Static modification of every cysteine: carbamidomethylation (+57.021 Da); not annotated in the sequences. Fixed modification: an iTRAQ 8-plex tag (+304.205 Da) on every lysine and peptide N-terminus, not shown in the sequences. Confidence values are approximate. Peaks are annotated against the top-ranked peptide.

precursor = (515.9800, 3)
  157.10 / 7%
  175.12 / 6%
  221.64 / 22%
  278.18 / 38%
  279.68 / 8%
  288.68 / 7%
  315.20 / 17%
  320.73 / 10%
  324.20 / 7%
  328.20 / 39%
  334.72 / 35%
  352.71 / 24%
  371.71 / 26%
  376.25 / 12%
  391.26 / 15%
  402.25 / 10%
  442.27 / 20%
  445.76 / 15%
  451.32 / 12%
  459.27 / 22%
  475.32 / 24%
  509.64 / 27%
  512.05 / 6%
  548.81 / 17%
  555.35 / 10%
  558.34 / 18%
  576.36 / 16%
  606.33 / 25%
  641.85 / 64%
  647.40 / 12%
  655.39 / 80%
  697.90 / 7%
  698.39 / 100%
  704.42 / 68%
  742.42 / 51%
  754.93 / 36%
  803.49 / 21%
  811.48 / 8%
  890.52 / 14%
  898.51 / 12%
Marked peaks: [(175.12, "y1"), (315.20, "y5^2+"), (402.25, "y3"), (459.27, "b6^2+"), (576.36, "b3")]
Top hit: LSARQGRALNR
Match confidence: 0.90
PTMs: only the fixed ones
Calculated mass: 1544.9166 Da
Cleavages seen: 4 of 10
Protein: Eukaryotic translation initiation factor 3 subunit C N-terminal domain-containing protein (PTTT1_LOCUS42128, A0A8J9X8D6)
Protein positions: 86-96
Protein's organism: Phaeodactylum tricornutum

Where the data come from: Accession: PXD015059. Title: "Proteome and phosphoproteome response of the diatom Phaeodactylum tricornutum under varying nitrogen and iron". The sample was taken from Phaeodactylum tricornutum. Experimental condition: material: cells. The protein sample was treated with trypsin for digestion. Acquisition was done on LTQ Orbitrap Velos.